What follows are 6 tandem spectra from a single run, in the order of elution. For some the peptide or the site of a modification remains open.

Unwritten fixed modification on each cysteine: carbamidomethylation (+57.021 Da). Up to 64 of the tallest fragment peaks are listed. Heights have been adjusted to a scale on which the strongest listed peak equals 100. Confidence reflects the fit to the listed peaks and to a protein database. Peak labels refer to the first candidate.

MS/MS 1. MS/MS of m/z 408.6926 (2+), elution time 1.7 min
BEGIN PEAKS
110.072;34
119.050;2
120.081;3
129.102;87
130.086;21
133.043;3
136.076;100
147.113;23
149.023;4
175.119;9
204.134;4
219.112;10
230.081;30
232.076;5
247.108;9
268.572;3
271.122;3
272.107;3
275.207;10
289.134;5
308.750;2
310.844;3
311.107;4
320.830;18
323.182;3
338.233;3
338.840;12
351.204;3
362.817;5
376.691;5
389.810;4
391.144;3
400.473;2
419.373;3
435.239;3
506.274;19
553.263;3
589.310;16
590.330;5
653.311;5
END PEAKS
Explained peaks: y1 +K 147.113, y2 +K 275.207, y3 +C 435.239, y4 +A 506.274, y5 +M[+15.9949] 653.311, b2 +YM[+15.9949] 311.107, y1-H2O 129.102, y1-NH3 130.086, y5-CH4SO 589.310, b2-CH4SO 247.108, parent-CH4SO(2+) 376.691, imm. C(cam) 133.043, imm. Y 136.076
Best hit: YM[+15.9949]ACKK
How sure: high, 99%
Modified residues: oxidation on M2 | Formula: C34H57N9O10S2 | Mass error: +4.5 ppm | Matched intensity: 62% | Bonds covered: 5 of 5 | Observed mass: 815.371 Da | Order not fixed by the main ion series: none

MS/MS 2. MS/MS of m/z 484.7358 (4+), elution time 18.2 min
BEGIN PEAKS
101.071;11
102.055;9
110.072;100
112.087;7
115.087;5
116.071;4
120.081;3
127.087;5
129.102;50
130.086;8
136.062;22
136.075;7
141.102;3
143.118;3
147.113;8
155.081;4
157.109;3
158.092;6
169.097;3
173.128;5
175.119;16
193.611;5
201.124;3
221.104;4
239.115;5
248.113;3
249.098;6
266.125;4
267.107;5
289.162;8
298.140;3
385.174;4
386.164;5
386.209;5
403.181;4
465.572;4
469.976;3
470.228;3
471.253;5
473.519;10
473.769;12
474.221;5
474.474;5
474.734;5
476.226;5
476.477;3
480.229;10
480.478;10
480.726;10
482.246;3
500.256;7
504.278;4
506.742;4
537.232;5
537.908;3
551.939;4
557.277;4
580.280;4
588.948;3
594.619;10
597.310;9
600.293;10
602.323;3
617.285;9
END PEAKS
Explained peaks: y1 +R 175.119, y10(3+) 471.253, y12(3+) +EE 557.277, y13(3+) +E 600.293, b2 +HE 267.107, y1-H2O 157.109, y1-NH3 158.092, b2-H2O 249.098, a2 239.115, parent-H2O(4+) 480.229, parent-NH3(4+) 480.478, imm. E 102.055, imm. H 110.072, imm. R-NH3 112.087, parent-NH3(4+) isotope 480.726
Best hit: HEEEHRRREEEMIR
How sure: fairly high, 90%
Modified residues: none | Formula: C77H126N30O27S | Mass error: +0.6 ppm | Matched intensity: 40% | Bonds covered: 4 of 13 | Observed mass: 1934.914 Da | Order not fixed by the main ion series: H5-I13

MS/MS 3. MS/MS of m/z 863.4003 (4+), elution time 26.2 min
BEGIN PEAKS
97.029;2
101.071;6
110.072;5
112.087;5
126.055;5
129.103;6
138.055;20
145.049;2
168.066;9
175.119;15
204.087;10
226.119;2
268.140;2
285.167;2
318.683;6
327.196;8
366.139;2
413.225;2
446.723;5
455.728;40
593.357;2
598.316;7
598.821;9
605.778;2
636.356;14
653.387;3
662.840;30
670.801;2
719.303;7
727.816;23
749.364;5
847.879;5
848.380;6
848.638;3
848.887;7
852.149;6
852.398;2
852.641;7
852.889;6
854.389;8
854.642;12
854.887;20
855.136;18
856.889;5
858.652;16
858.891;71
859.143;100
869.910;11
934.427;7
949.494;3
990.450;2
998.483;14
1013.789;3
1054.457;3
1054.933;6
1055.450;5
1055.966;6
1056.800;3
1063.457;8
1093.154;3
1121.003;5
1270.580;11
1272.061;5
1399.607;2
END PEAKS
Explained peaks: y1 +R 175.119, y5 653.387, y5(2+) 327.196, y10(2+) 598.316, y11(2+) +E 662.840, y15(2+) 869.910, y16(2+) +E 934.427, y17(2+) +K 998.483, y22(2+) 1270.580, b2 +QR 285.167, b3 +Q 413.225, b7(2+) 455.728, b10(2+) +GNE 605.778, b12(2+) +ED 727.816, b18(2+) 1063.457, y5-NH3 636.356, y5-NH3(2+) 318.683, y8-NH3 949.494, b2-NH3 268.140, b7-H2O(2+) 446.723, b12-NH3(2+) 719.303, b14-NH3(2+) 847.879, b18-H2O(2+) 1054.457, b18-NH3(2+) 1054.933, a1 101.071, parent-H2O(4+) 858.652, parent-NH3(4+) 858.891, int. QP 226.119, imm. R-NH3 112.087, y10(2+) isotope 598.821, b14-NH3(2+) isotope 848.380, b14-NH3(2+) 2nd isotope 848.887, parent-NH3(4+) isotope 859.143
Best hit: QRQPREDGNEEDKENQGDETQGQQPPQRR with an M+1 precursor
How sure: fairly high, 90%
Modified residues: none | Formula: C135H217N51O56 | Matched intensity: 70% | Bonds covered: 11 of 28 | Observed mass: 3449.572 Da (M+1 peak) | Order not fixed by the main ion series: Q1-R2, P4-D7, G8-E10, E11-D12, N15-D18, T20-Q24, P25-R28

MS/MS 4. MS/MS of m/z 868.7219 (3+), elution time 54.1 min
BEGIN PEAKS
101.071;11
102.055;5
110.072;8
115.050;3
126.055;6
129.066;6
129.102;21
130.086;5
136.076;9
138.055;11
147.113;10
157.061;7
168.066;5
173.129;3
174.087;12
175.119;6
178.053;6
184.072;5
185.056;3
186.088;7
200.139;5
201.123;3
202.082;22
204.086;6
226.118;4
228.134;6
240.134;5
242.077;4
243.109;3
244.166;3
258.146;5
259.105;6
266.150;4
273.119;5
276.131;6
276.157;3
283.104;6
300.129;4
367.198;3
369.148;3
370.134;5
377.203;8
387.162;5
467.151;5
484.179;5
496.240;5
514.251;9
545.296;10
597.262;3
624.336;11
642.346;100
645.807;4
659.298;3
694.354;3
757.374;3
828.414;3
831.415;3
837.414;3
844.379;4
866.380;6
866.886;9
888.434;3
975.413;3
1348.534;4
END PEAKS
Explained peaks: y1 +K 147.113, y2 +E 276.157, y3 +T 377.203, y5 +PA 545.296, y6 +P 642.346, y7 +D 757.374, y8 +A 828.414, b2 +NS 202.082, b3 +G 259.105, b4 +Q 387.162, y1-H2O 129.102, y1-NH3 130.086, y2-H2O 258.146, y6-H2O 624.336, b2-H2O 184.072, b2-NH3 185.056, b3-NH3 242.077, b4-H2O 369.148, b4-NH3 370.134, b5-NH3 484.179, b6-NH3 597.262, a2 174.087, int. GQ 186.088, int. KA 200.139, int. NL 228.134, int. QN 243.109, int. PPA 266.150, int. SGQ 273.119, int. GQN 300.129, int. PPAT 367.198, int. PPATE 496.240, imm. Q 101.071, imm. E 102.055
Best hit: NSGQNLEEDMGQSEQKADPPATEK with an M+1 precursor
How sure: medium, 65%
Close rivals: NSGQNLEEDMGQ[+0.9840]SEQKADPPATEK - very low, 10%; NSGQNLEEDMGQSEQ[+0.9840]KADPPATEK - very low, 10%
Observed mass: 2603.144 Da (M+1 peak)

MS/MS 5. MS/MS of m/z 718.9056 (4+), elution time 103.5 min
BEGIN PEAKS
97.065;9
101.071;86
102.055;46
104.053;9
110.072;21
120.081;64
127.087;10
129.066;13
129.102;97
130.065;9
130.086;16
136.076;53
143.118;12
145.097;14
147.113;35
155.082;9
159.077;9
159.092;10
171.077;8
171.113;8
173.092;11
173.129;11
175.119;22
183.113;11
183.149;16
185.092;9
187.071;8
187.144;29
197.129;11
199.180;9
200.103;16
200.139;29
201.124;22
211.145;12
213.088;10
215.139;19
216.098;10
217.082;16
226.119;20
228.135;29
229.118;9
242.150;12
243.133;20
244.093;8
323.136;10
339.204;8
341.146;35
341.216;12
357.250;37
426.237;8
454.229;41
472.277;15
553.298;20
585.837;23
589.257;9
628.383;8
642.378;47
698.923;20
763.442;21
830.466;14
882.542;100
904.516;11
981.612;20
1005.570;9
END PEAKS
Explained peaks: y1 +K 147.113, y3 +PI 357.250, y4 +D 472.277, y8 904.516, y9 +T 1005.570, b11(2+) 585.837, b12(2+) +L 642.378, b13(2+) +L 698.923, b14(2+) +E 763.442, y1-H2O 129.102, y1-NH3 130.086, y7-NH3 830.466, imm. Q 101.071, imm. E 102.055, imm. F 120.081, imm. Y 136.076
Best hit: KGIIRPGTAFELLEAQAATGYVIDPIK with an M+1 precursor
How sure: fairly high, 90%
Modified residues: none | Formula: C132H215N33O38 | Matched intensity: 43% | Bonds covered: 9 of 26 | Observed mass: 2871.593 Da (M+1 peak) | Order not fixed by the main ion series: K1-E11, A15-A18, G20-I23, P25-I26

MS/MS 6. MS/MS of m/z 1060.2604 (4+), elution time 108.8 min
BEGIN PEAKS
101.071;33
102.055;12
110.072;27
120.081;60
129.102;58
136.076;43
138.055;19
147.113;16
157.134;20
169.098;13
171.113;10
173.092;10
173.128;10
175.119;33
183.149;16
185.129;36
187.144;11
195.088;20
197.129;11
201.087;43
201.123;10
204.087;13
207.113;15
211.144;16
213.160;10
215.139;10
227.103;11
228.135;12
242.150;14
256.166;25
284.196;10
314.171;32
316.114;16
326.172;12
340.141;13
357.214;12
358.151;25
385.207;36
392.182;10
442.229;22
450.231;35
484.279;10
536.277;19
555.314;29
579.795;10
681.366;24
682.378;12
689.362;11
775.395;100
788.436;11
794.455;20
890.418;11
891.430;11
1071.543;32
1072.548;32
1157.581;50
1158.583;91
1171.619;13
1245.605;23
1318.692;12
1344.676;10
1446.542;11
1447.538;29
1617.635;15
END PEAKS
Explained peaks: y1 +R 175.119, y6 689.362, y7 +V 788.436, y10 +PAD 1071.543, y10(2+) 536.277, y11 +S 1158.583, y11(2+) 579.795, y12 +S 1245.605, y13 +V 1344.676, b2 +HG 195.088, b3 +Y 358.151, b6 +PLI 681.366, b7 +I 794.455, b9 +YD 1072.548, b10 +V 1171.619, b11 +F 1318.692, b3-H2O 340.141, int. IYD 392.182, imm. Q 101.071, imm. E 102.055, imm. H 110.072, imm. F 120.081, imm. Y 136.076
Best hit: HGYPLIIYDVFPDACKEFQDAGEQVVSSPADVAEKADR with an M+1 precursor
How sure: fairly high, 85%
Modified residues: only the fixed ones | Formula: C188H282N48O62S | Matched intensity: 40% | Bonds covered: 14 of 37 | Observed mass: 4237.012 Da (M+1 peak) | Order not fixed by the main ion series: H1-G2, P4-I6, Y8-D9, P12-V25, P29-D31, A33-D37

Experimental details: Sample source (organism): Homo sapiens. Proteins were subjected to digestion with trypsin. These are HCD spectra.